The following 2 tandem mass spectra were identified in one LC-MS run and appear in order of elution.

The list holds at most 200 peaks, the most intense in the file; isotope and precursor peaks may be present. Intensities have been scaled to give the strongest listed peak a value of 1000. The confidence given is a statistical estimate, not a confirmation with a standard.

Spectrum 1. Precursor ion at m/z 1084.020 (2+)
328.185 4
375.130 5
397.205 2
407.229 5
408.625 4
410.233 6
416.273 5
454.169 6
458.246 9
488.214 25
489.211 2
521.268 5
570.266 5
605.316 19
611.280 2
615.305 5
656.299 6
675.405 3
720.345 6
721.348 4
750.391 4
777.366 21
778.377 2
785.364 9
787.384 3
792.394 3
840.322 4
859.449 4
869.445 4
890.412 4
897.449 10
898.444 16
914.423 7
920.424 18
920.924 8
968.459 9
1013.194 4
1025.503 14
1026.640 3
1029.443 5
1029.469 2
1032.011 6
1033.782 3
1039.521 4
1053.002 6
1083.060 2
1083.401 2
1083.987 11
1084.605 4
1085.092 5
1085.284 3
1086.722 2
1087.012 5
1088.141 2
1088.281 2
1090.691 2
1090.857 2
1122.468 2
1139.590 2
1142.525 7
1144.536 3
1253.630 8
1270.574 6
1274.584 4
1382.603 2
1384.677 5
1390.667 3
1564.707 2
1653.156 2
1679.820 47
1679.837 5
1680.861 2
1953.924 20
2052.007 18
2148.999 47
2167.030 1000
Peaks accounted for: {"458.246": "y_3+", "605.316": "y_4+", "720.345": "y_5+", "777.366": "y_6+", "914.423": "y_7+", "1029.443": "y_8+", "1142.525": "y_9+", "1679.820": "y_14+", "920.424": "y_15++", "2052.007": "y_17+", "328.185": "b_3+", "488.214": "b_4+", "656.299": "b_6+", "897.449": "b_8+", "1025.503": "b_9+", "1390.667": "b_12+", "968.459": "y_16-NH3++", "869.445": "a_8+", "2167.030": "precursor+", "721.348": "y_5+ isotope", "920.924": "y_15++ isotope"}
Putative IDs: {"DVLC[Carbamidomethyl]PAQLQLDHGDFWPR": 0.90}
Modifications: carbamidomethylation on C4; Calculated monoisotopic mass: 2166.0317 Da; Intensity explained: 82%; Backbone bonds with an ion: 12 of 17

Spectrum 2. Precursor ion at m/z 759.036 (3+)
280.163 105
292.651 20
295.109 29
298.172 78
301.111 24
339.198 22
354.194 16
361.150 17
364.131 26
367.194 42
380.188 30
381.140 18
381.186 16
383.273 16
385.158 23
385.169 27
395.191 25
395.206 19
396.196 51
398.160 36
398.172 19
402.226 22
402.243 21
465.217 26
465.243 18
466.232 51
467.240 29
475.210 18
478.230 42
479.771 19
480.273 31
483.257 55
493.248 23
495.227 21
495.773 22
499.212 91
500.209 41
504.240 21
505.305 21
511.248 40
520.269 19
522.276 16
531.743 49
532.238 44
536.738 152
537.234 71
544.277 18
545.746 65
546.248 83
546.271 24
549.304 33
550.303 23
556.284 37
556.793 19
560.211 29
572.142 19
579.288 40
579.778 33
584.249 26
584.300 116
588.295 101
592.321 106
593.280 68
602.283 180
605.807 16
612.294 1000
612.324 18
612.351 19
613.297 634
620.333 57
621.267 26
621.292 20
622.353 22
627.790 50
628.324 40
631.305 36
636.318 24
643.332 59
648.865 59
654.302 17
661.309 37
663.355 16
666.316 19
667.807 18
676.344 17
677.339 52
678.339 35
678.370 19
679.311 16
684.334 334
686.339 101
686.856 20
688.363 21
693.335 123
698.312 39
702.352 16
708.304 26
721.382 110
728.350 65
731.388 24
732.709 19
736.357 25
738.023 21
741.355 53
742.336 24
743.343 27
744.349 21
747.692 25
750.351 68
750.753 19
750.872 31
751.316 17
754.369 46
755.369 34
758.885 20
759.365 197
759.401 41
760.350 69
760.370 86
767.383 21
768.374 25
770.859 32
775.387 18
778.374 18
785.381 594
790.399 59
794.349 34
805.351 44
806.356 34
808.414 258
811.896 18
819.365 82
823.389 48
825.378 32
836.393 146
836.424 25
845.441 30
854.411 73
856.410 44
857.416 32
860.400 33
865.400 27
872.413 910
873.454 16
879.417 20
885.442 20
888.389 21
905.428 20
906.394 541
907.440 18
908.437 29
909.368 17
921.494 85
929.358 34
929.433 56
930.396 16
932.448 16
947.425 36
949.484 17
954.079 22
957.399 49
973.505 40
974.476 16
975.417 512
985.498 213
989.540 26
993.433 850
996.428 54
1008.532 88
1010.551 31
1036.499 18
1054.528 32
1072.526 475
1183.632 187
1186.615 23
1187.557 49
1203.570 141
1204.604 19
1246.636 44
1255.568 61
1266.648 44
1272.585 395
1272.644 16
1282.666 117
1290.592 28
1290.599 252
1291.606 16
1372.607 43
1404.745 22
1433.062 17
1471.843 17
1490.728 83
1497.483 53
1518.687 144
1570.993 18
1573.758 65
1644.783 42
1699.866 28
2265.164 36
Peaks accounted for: {"395.191": "y_3+", "466.232": "y_4+", "684.334": "y_6+", "785.381": "y_7+", "872.413": "y_8+", "985.498": "y_9+", "493.248": "y_9++", "1072.526": "y_10+", "1282.666": "y_12+", "385.169": "b_4+", "499.212": "b_5+", "612.294": "b_6+", "906.394": "b_8+", "993.433": "b_9+", "1203.570": "b_11+", "1290.599": "b_12+", "1490.728": "b_14+", "549.304": "y_5-CH4SO+", "620.333": "y_6-CH4SO+", "666.316": "y_6-H2O+", "721.382": "y_7-CH4SO+", "767.383": "y_7-H2O+", "808.414": "y_8-CH4SO+", "854.411": "y_8-H2O+", "921.494": "y_9-CH4SO+", "1008.532": "y_10-CH4SO+", "1054.528": "y_10-H2O+", "584.300": "y_11-H2O++", "676.344": "y_13-H2O++", "750.351": "y_14-NH3++", "823.389": "y_15-H2O++", "741.355": "b_7-H2O+", "742.336": "b_7-NH3+", "888.389": "b_8-H2O+", "929.433": "b_9-CH4SO+", "975.417": "b_9-H2O+", "1272.585": "b_12-H2O+", "1573.758": "b_15-H2O+", "1644.783": "b_16-H2O+", "295.109": "internal FM[Oxidation]", "301.111": "internal DAN", "495.227": "internal IFM[Oxidation]S", "511.248": "internal PDANI", "550.303": "y_5-CH4SO+ isotope", "613.297": "b_6+ isotope", "1291.606": "b_12+ isotope"}
Putative IDs: {"TPDANIFM[Oxidation]SPISISTAFAM[Oxidation]TK": 0.98}
Modifications: oxidation on M8 and oxidation on M19; Calculated monoisotopic mass: 2274.0912 Da; Intensity explained: 59%; Backbone bonds with an ion: 12 of 20

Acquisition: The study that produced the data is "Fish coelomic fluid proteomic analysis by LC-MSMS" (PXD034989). Digested with trypsin. The data come from timsTOF Pro.